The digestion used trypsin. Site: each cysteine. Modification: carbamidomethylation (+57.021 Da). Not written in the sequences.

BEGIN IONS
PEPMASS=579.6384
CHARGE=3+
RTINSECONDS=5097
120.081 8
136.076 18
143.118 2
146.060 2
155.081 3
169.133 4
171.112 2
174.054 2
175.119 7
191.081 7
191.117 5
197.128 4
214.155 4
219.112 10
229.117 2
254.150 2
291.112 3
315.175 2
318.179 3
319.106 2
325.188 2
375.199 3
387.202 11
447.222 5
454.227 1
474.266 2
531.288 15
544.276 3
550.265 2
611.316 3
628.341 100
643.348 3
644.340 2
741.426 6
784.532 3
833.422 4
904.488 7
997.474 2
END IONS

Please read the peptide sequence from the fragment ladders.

For precursor m/z 579.6384 and charge 3+: neutral mass 1735.893 Da.

y ions in order from the C-terminus, measured from water plus a proton (19.018):
y1 175.119: +156.101 = R
y3 375.199: +200.080 = a gap, perhaps A + E
y4 474.266: +99.067 = V
y5 531.288: +57.022 = G
y6 628.341: +97.053 = P
y7 741.426: +113.085 = L/I
y8 904.488: +163.062 = Y
Last y -> MH+ (whole peptide): 832.41 = an open gap

b ladder (N-terminus first), start = proton (1.007):
b2 219.112: +218.105 = a gap, perhaps A + F
b3 318.179: +99.067 = V
b4 447.222: +129.043 = E
b5 544.276: +97.054 = P
b6 643.348: +99.072 = V
b7 833.422: +190.074 = W(+3.99)

Reading, N- to C-terminus: [gap 218.105]VEPVW[+3.9949]YLPGV[gap 200.080]R (unresolved stretches are given as masses). L stands for leucine or isoleucine, which have the same mass.

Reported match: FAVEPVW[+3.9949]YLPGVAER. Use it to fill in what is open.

- FA: calculated 218.106, observed 218.105
- AE: calculated 200.080, observed 200.080
The whole peptide comes to 1735.893 Da, against 1735.893 measured.

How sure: 90%
Peak labels:
628.341: y6
136.076: Y immonium
531.288: y5
387.202: internal-PVW[+3.9949]
219.112: b2
120.081: F immonium
904.488: y8
175.119: y1
741.426: y7
447.222: b4
191.117: a2
833.422: b7
169.133: internal-PV-CO
197.128: internal-PV
375.199: y3
155.081: internal-PG
318.179: b3
544.276: b5
611.316: y6-NH3
643.348: b6
254.150: internal-PGV
325.188: internal-PGVA
474.266: y4
171.112: internal-AV
143.118: internal-AV-CO
229.117: internal-VE
550.265: internal-PVW[+3.9949]Y
454.227: internal-PGVAE